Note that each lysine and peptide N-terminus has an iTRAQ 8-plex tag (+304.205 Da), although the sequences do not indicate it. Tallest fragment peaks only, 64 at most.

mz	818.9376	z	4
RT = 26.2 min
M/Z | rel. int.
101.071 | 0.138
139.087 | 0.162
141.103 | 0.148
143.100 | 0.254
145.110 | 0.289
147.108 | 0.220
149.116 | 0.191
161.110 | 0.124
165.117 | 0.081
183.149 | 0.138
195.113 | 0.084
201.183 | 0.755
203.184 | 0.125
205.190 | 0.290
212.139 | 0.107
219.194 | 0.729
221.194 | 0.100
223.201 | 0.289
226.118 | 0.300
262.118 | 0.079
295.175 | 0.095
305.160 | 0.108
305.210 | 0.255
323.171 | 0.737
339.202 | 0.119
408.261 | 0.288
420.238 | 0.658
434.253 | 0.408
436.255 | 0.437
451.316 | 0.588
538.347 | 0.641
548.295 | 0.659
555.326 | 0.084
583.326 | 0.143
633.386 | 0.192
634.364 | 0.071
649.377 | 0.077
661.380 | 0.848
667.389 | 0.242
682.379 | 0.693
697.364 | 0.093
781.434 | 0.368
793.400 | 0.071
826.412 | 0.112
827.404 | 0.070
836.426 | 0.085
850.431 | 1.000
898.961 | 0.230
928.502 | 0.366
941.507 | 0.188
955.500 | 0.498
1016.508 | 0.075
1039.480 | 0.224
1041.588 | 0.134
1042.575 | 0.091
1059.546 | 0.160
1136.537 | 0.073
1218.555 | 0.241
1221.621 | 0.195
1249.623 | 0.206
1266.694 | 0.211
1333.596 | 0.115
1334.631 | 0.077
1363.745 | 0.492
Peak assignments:
| m/z | ion |
|---|---|
| 451.316 | y1 |
| 538.347 | y2 |
| 667.389 | y3 |
| 781.434 | y4 |
| 928.502 | y5 |
| 1041.588 | y6 |
| 1266.694 | y8 |
| 1363.745 | y9 |
| 682.379 | y9^2 |
| 434.253 | b1 |
| 548.295 | b2 |
| 661.380 | b3 |
| 1016.508 | b6 |
| 793.400 | b12^2 |
| 850.431 | b13^2 |
| 898.961 | b14^2 |
| 955.500 | b15^2 |
| 649.377 | y3-18 |
| 633.386 | a3 |
| 195.113 | internal-PP |
| 226.118 | internal-PQ |
| 262.118 | internal-FN |
| 323.171 | internal-PPQ |
| 339.202 | internal-PQI |
| 436.255 | internal-LPPQ |
| 583.326 | internal-PPQIF |
| 697.364 | internal-PPQIFN |
| 101.071 | imm(Q) |
| 305.210 | intact tag |
Proposed peptide: ENIPEESRPATGNPLPPQIFNESK (firm, 99%)
Calculated monoisotopic mass: 3271.7298 Da; Precursor mass error: -2.6 ppm; Intensity explained: 59%; Cleavages seen: 15 of 23; Source protein: SH3 domain-binding glutamic acid-rich-like protein (A0A3Q1G8D7); Residues: 51-74; Measured neutral mass: 3271.721 Da; Order not fixed by the main ion series: P4-E6, S7-G12, P17-Q18

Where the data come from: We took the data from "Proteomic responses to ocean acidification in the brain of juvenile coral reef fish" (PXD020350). Taxon: Acanthochromis polyacanthus. The sample: material: whole brain; time: juvenile, 5 weeks old; extract: protein, tryptic peptides, SCX fractionated; mixed channels: control and elevated CO2 (short-term, long-term, inter-generational) for sensitive and tolerant parental phenotypes. Proteins were digested with trypsin. Source instrument: Q Exactive HF.